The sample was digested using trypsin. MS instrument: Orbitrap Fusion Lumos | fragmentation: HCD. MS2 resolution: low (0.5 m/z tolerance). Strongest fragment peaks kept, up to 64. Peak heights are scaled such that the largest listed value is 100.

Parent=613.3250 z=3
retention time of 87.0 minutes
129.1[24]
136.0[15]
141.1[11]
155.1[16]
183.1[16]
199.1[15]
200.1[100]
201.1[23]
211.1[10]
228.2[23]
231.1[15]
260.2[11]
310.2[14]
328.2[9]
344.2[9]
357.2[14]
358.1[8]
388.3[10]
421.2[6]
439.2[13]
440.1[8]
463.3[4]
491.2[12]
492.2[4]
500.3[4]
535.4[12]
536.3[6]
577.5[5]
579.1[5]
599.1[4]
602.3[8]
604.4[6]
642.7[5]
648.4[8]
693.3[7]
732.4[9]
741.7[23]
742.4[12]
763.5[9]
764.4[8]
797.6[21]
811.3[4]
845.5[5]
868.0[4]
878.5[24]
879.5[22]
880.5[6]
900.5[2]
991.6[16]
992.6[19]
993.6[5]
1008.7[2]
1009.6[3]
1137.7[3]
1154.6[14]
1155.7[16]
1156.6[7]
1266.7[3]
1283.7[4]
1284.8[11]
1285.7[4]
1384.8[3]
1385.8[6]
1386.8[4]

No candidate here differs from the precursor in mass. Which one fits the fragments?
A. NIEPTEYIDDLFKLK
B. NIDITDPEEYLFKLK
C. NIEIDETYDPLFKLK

(A)

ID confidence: near certain, 99%
Peaks accounted for: 200.1 = a2, 129.1 = y1-H2O, 878.5 = y7, 741.7 = y12^2, 228.2 = b2, 991.6 = y8, 136.0 = imm Y, 1154.6 = y9, 357.2 = b3, 535.4 = y4, 260.2 = y2, 211.1 = b2-NH3, 388.3 = y3, 763.5 = y6, 732.4 = y12-H2O^2, 648.4 = y5, 1283.7 = y10, 1384.8 = y11, 1266.7 = y10-NH3